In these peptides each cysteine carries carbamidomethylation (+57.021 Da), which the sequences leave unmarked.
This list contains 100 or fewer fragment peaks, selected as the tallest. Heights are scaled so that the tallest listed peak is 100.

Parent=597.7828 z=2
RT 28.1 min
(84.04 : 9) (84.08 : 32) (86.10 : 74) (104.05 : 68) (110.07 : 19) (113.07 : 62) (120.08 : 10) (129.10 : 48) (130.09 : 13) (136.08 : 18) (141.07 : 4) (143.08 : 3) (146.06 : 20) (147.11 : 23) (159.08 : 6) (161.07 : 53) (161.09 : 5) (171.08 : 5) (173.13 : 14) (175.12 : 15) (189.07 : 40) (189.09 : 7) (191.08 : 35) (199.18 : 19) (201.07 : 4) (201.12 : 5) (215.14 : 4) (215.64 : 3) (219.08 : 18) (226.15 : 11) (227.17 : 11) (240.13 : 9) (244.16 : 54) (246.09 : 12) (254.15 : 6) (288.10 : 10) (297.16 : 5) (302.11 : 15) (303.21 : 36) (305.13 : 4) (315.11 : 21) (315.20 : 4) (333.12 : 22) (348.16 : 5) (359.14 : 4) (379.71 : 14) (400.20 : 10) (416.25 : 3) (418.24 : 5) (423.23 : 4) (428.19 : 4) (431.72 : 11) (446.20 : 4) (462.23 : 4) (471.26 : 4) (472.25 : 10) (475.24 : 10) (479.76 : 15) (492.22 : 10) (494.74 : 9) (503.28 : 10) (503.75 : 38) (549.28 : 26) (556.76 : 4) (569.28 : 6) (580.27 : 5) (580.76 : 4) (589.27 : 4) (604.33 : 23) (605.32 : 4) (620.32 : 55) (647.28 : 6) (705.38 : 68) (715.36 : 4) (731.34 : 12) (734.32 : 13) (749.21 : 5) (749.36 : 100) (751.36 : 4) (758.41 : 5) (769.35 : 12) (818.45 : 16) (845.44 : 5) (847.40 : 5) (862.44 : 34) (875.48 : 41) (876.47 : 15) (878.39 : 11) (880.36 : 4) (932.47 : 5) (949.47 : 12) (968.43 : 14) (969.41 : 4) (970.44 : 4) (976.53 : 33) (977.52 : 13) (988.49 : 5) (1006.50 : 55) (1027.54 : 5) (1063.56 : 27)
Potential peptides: {"GMGSIEAMDRK": "high, 99%"}
Monoisotopic mass: 1193.5533 Da
Precursor mass error: -1.9 ppm
Bond coverage: 10 of 10
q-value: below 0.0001
From protein: Inosine-5'-monophosphate dehydrogenase (A0A7M7T9R4)
Organism: Nasonia vitripennis
Stretches of unproven order: none
Annotation: immonium E-H2O at 84.04 | immonium K-NH3 at 84.08 | immonium L/I at 86.10 | immonium M at 104.05 | y1-H2O at 129.10 | y1-NH3 at 130.09 | y1 at 147.11 | a2 at 161.07 | internal SI-CO at 173.13 | b2 at 189.07 | internal SI at 201.12 | b3 at 246.09 | y2 at 303.21 | a4 at 305.13 | b4-H2O at 315.11 | b4 at 333.12 | y3 at 418.24 | b5-H2O at 428.19 | y7++ at 431.72 | b5 at 446.20 | y8++ at 475.24 | y9-H2O++ at 494.74 | y9++ at 503.75 | y4 at 549.28 | y10++ at 569.28 | parent-NH3++ at 589.27 | y5 at 620.32 | y6-H2O at 731.34 | y6 at 749.36 | y7 at 862.44 | y8 at 949.47 | y9-H2O at 988.49 | y9 at 1006.50
Probably mixed in: MSTGLTTSTAPK/2 at m/z 597.81, with b2 at 219.08 | y2 at 244.16 | y3 at 315.20 | y4 at 416.25 | y5 at 503.28 | y6 at 604.33 | y7 at 705.38 | y8 at 818.45 | y9 at 875.48 | y10 at 976.53 | y11 at 1063.56

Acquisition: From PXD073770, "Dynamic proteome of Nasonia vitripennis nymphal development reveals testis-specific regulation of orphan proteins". Biological source: Nasonia vitripennis. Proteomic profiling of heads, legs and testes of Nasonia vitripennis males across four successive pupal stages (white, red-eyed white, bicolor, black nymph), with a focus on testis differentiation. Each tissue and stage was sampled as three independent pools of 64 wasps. The sample was digested using trypsin. MS instrument: Q Exactive HF.